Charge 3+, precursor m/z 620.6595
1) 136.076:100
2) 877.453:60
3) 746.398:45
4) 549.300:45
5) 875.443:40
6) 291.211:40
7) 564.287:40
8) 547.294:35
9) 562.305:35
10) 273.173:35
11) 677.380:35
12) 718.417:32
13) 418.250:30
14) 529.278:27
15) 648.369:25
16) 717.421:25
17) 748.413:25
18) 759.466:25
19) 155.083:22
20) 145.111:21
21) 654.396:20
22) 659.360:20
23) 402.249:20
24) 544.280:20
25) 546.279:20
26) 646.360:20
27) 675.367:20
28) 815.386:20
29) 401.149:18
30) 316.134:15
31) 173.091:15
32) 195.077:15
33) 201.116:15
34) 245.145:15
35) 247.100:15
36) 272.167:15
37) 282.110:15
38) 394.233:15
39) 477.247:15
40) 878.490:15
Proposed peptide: (itraq4)-QFGSLAEYTAVEEK(itraq4) - medium; else (itraq4)-QFGSIAEYTAVEEK(itraq4) - very low
These differ only by I and L, which have the same mass.
Neutral mass: 1858.957 Da
Annotation under the best match:
  136.076 Y immonium
  145.111 intact tag
  155.083 int. TA-H2O
  173.091 int. TA
  273.173 b1
  291.211 y1
  402.249 y2-H2O
  477.247 b3
  546.279 b4-H2O
  549.300 y3
  564.287 b4
  648.369 y4
  659.360 b5-H2O
  677.380 b5
  748.413 b6
  877.453 b7

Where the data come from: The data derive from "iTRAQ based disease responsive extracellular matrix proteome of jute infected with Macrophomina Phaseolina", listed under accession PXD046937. Biological source: Corchorus olitorius. Experimental condition: run type: fraction series; material: seedling extracellular matrix; extract: CaCl2-extracted cell wall proteins; itraq mix: uninfected control (114), Macrophomina phaseolina infected 24 h (115), 48 h (116), 96 h (117); fraction: SCX fraction 7. Digestion enzyme: trypsin. Recorded on TripleTOF 6600.